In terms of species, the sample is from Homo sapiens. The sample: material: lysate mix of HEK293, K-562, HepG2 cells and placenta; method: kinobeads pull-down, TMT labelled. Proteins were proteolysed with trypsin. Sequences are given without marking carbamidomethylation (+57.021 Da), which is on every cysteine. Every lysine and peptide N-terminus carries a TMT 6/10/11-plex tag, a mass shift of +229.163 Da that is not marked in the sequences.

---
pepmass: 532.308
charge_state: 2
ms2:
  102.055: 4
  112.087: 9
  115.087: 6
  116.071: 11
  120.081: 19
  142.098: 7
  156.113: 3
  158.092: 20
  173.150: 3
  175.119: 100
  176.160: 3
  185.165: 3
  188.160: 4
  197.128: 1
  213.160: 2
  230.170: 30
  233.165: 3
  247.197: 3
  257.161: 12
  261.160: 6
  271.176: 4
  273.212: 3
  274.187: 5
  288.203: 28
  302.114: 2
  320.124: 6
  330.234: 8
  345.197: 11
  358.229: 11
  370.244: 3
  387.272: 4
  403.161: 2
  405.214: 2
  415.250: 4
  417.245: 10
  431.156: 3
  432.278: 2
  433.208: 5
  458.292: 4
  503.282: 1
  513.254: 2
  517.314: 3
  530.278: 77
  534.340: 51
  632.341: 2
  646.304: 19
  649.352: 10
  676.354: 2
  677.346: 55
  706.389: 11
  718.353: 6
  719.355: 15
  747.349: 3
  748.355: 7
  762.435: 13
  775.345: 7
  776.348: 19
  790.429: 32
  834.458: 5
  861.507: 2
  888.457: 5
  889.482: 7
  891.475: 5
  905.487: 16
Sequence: QGDFLVR
Est. probability: 0.99
Modified residues: only the fixed ones
Elemental formula: C45[13C]4H79N12[15N]O13
Calculated monoisotopic mass: 1062.6025 Da
Share of listed intensity explained: 68%
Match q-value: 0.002
Order taken from the database: none
Ion assignments: y1 +R = 175.119; y2 +V = 274.187; y3 +L = 387.272; y4 +F = 534.340; y6 +GD = 706.389; b1 +Q = 358.229; b2 +G = 415.250; b3 +D = 530.278; b4 +F = 677.346; b5 +L = 790.429; y1-17 = 158.092; y2-17 = 257.161; y3-17 = 370.244; y4-17 = 517.314; y5-17 = 632.341; b3-17 = 513.254; a1 = 330.234; a4 = 649.352; a5 = 762.435; internal LV-28 = 185.165; internal LV = 213.160; internal FL-28 = 233.165; internal FL = 261.160; internal GDF = 320.124; internal GDFL = 433.208; R-17 immonium = 112.087; F immonium = 120.081; cleaved tag = 230.170